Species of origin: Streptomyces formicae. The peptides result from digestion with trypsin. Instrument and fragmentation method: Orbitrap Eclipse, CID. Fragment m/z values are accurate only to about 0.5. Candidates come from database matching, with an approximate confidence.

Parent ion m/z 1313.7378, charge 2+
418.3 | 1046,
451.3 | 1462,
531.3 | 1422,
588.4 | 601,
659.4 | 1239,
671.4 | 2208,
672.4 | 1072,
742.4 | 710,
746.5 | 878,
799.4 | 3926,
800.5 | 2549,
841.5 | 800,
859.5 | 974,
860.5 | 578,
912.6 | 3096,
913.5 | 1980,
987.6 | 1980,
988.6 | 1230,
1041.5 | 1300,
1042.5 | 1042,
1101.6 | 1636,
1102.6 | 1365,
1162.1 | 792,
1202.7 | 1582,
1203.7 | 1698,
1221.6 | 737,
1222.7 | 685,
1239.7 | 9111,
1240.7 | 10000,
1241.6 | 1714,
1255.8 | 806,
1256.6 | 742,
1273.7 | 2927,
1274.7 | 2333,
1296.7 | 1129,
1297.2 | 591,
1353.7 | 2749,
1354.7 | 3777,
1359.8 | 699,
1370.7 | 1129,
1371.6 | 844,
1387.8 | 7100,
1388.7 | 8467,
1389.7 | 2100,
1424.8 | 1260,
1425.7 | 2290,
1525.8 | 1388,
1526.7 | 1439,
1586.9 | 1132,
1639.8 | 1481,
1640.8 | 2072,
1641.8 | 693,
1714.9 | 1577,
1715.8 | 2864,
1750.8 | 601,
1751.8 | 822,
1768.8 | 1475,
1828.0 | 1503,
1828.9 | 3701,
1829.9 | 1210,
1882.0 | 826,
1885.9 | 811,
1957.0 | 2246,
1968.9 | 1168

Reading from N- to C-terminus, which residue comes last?
K = lysine.

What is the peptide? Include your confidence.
{"[TMTpro]-LIGASLQNTANPTELGAGYK[TMTpro]": "almost certain"}

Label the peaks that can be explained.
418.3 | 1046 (b1),
451.3 | 1462 (y1),
531.3 | 1422 (b2),
588.4 | 601 (b3),
659.4 | 1239 (b4),
671.4 | 2208 (y3),
672.4 | 1072 (y3 13C),
742.4 | 710 (y4),
746.5 | 878 (b5),
799.4 | 3926 (y5),
800.5 | 2549 (y5 13C),
841.5 | 800 (b6-H2O),
859.5 | 974 (b6),
860.5 | 578 (b6 13C),
912.6 | 3096 (y6),
913.5 | 1980 (y6 13C),
987.6 | 1980 (b7),
988.6 | 1230 (b7 13C),
1041.5 | 1300 (y7),
1042.5 | 1042 (y7 13C),
1101.6 | 1636 (b8),
1102.6 | 1365 (b8 13C),
1162.1 | 792 (n/a),
1202.7 | 1582 (b9),
1203.7 | 1698 (n/a),
1221.6 | 737 (y9-H2O),
1222.7 | 685 (n/a),
1239.7 | 9111 (y9),
1240.7 | 10000 (n/a),
1241.6 | 1714 (n/a),
1255.8 | 806 (b10-H2O),
1256.6 | 742 (b10-H2O 13C),
1273.7 | 2927 (b10),
1274.7 | 2333 (b10 13C),
1296.7 | 1129 (n/a),
1297.2 | 591 (n/a),
1353.7 | 2749 (y10),
1354.7 | 3777 (n/a),
1359.8 | 699 (a11),
1370.7 | 1129 (b11-NH3),
1371.6 | 844 (b11-NH3 13C),
1387.8 | 7100 (b11),
1388.7 | 8467 (n/a),
1389.7 | 2100 (n/a),
1424.8 | 1260 (y11),
1425.7 | 2290 (n/a),
1525.8 | 1388 (y12),
1526.7 | 1439 (y12 13C),
1586.9 | 1132 (n/a),
1639.8 | 1481 (y13),
1640.8 | 2072 (n/a),
1641.8 | 693 (n/a),
1714.9 | 1577 (b14),
1715.8 | 2864 (n/a),
1750.8 | 601 (y14-NH3),
1751.8 | 822 (n/a),
1768.8 | 1475 (n/a),
1828.0 | 1503 (b15),
1828.9 | 3701 (n/a),
1829.9 | 1210 (n/a),
1882.0 | 826 (n/a),
1885.9 | 811 (n/a),
1957.0 | 2246 (n/a),
1968.9 | 1168 (n/a)

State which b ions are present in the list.
b1, b2, b3, b4, b5, b6, b7, b8, b9, b10, b11, b14 and b15.

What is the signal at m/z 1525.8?
The peak at m/z 1525.8 is y12: the last 12 residues (TANPTELGAGYK), charge 1+.